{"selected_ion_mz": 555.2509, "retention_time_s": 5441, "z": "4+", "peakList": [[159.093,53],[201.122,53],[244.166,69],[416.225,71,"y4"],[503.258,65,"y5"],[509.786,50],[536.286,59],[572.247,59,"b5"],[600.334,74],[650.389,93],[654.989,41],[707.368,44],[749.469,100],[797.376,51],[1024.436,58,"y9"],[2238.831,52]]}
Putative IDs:
- AHTDFFEAFKNYDESGSPR, probability 60%

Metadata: Sample: Mus musculus. Digest: trypsin. Fragmentation was carried out by HCD, with Orbitrap Exploris 480 as the instrument.